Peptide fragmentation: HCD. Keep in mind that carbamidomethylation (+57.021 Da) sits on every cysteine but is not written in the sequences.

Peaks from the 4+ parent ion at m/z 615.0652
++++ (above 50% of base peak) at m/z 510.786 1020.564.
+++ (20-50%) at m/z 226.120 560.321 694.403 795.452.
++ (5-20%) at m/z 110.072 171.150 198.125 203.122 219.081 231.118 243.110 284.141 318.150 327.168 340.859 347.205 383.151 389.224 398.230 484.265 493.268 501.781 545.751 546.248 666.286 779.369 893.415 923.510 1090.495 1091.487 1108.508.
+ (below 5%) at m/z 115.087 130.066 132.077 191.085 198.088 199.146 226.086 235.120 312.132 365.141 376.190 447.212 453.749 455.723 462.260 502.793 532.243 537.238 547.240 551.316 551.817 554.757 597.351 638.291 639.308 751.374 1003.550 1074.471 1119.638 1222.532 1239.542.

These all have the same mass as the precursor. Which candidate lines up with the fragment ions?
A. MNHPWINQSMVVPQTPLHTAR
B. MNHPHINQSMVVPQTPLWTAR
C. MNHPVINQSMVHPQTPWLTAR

MNHPWINQSMVVPQTPLHTAR, listed as A. Compare the matched b and y ions: 21 for A, 2 for B and 2 for C.

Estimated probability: 99%
Identified fragments: 110.072 -> H immonium; 171.150 -> internal VV-28; 191.085 -> internal SM-28; 198.125 -> internal PQ-28; 199.146 -> internal VV; 203.122 -> internal MV-28; 219.081 -> internal SM; 226.120 -> internal PQ; 231.118 -> internal MV; 235.120 -> internal HP; 243.110 -> internal NQ; 284.141 -> internal PW; 318.150 -> internal SMV; 327.168 -> internal PQT; 340.859 -> y9^3; 347.205 -> y3; 365.141 -> b3-18; 383.151 -> b3; 389.224 -> y7-18^2; 398.230 -> y7^2; 447.212 -> b7^2; 453.749 -> y8-17^2; 462.260 -> y8^2; 484.265 -> y4; 501.781 -> y9-18^2; 510.786 -> y9^2; 545.751 -> b9-18^2; 546.248 -> b9-17^2; 551.316 -> y10-18^2; 551.817 -> y10-18^2 isotope; 554.757 -> b9^2; 560.321 -> y10^2; 597.351 -> y5; 638.291 -> a5; 666.286 -> b5; 694.403 -> y6; 751.374 -> a6; 779.369 -> b6; 795.452 -> y7; 893.415 -> b7; 923.510 -> y8; 1020.564 -> y9; 1090.495 -> b9-18; 1091.487 -> b9-17; 1108.508 -> b9; 1119.638 -> y10; 1239.542 -> b10